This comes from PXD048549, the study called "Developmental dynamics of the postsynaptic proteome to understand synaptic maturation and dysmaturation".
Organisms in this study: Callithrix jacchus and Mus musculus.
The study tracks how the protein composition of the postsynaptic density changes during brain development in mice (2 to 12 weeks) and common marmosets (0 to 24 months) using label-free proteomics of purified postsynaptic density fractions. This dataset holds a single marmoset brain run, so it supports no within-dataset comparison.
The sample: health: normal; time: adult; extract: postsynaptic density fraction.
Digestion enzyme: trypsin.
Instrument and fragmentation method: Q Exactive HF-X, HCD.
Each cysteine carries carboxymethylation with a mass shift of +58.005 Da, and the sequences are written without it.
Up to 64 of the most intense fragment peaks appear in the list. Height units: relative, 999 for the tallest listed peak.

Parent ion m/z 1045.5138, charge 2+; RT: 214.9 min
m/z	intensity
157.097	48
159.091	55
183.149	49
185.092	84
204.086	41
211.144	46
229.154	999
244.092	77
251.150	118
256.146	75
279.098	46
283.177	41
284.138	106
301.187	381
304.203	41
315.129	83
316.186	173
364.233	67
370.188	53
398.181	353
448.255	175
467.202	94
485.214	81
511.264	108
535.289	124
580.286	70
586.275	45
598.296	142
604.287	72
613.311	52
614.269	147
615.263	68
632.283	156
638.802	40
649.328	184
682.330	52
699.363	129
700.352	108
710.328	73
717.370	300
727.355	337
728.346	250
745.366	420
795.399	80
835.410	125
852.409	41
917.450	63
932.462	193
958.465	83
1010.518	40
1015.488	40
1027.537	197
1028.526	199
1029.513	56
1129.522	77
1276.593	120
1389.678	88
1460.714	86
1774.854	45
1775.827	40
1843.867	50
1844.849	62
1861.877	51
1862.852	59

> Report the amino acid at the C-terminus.
L/I (leucine or isoleucine).

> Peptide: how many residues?
Peptide length = 19 residues.

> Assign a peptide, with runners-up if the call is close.
LHLQSTDYGNFLANEASPL [99%]

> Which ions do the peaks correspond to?
y2-H2O = 211.144, y2 = 229.154, b2 = 251.150, int(ANE) = 315.129, y3 = 316.186, b3 = 364.233, b11^2 = 638.802, b7 = 795.399, b15^2 = 852.409, b8 = 958.465, b9 = 1015.488, b10 = 1129.522, b11 = 1276.593, b12 = 1389.678, b13 = 1460.714, b16 = 1774.854, b17-H2O = 1843.867, b17-NH3 = 1844.849, b17 = 1861.877

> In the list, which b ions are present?
b2, b3, b7, b8, b9, b10, b11, b12, b13, b15, b16 and b17.

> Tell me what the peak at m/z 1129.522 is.
Assignment for m/z 1129.522: b10, i.e. the first 10 residues (LHLQSTDYGN), charge 1+.

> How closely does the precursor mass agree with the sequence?
Calc. m/z 1045.5131, error +0.7 ppm.